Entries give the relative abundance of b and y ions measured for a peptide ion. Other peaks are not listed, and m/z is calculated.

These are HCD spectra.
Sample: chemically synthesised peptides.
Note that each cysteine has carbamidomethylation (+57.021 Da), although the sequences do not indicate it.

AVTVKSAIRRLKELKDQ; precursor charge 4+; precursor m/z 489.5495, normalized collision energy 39
147.0764 100 y1
171.1128 75 b2
262.1034 47 y2
272.1605 11 b3
371.2289 4 b4
390.1983 13 y3
441.9576 3 b12^3
486.2913 4 y12^3
499.3239 5 b5
503.2824 7 y4
528.9896 48 y13^3
541.8433 9 b10^2
562.0125 31 y14^3
586.3559 2 b6
593.3568 4 y9^2
595.6950 74 y15^3
598.3853 19 b11^2
628.7178 4 y16^3
632.3250 2 y5
649.8988 2 y10^2
662.4328 32 b12^2
728.9333 39 y12^2
770.4771 9 b8
792.9808 44 y13^2
842.5151 6 y14^2
893.0389 3 y15^2

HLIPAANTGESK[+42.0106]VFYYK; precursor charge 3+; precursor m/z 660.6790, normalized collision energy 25
147.1128 29 y1
251.1503 23 b2
302.1843 6 b6^2
310.1761 51 y2
359.2057 8 b7^2
364.2343 58 b3
409.7296 45 b8^2
445.2445 5 y6^2
473.2395 60 y3
488.7606 35 y7^2
532.3242 41 b5
546.2776 5 b11^2
581.7926 7 y9^2
603.3613 69 b6
620.3079 80 y4
631.3304 6 b12^2
632.3164 31 y10^2
680.8646 33 b13^2
717.4042 58 b7
719.3763 62 y5
754.3988 19 b14^2
808.9014 14 y14^2
818.4519 20 b8
875.4734 17 b9
889.4818 51 y6
976.5139 100 y7
1004.5160 28 b10
1091.5480 13 b11
1105.5564 38 y8
1162.5779 84 y9
1261.6536 15 b12
1263.6256 14 y10

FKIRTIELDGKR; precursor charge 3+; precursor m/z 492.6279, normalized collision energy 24
175.1190 25 y1
360.2354 12 y3
444.7687 12 b7^2
475.2623 25 y4
501.3108 12 b8^2
558.8242 12 b9^2
588.3464 25 y5
600.8566 100 y10^2
664.9041 12 y11^2

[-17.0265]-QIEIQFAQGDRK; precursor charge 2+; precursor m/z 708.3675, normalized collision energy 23
147.1128 6 y1
225.1234 13 b2
303.2139 59 y2
354.1660 53 b3
411.2169 2 y7^2
418.2408 6 y3
467.2500 64 b4
475.2623 62 y4
531.7881 53 y9^2
595.3086 40 b5
596.3094 38 y10^2
603.3209 42 y5
674.3580 81 y6
742.3770 45 b6
813.4141 14 b7
821.4265 100 y7
949.4850 75 y8
998.4942 3 b9
1062.5691 8 y9
1113.5211 4 b10
1269.6222 6 b11

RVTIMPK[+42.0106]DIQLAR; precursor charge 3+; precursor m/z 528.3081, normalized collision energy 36
175.1190 12 y1
246.1561 7 y2
357.2245 10 b3
359.2401 12 y3
470.3085 57 b4
487.2987 26 y4
491.7876 33 y8^2
600.3828 33 y5
601.3490 62 b5
698.4018 4 b6
715.4097 100 y6
868.5073 4 b7
885.5153 26 y7
982.5680 51 y8
983.5342 23 b8

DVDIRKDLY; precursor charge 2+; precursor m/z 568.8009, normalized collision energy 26
182.0812 28 y1
215.1026 47 b2
295.1652 28 y2
330.1296 30 b3
364.2085 3 b6^2
404.2398 73 y6^2
410.1922 2 y3
421.7220 57 b7^2
443.2137 2 b4
461.7533 63 y7^2
478.2640 88 b8^2
511.2875 100 y8^2
538.2871 8 y4
599.3148 8 b5
694.3882 16 y5
727.4097 16 b6
807.4723 27 y6
842.4366 38 b7
922.4993 79 y7
955.5208 15 b8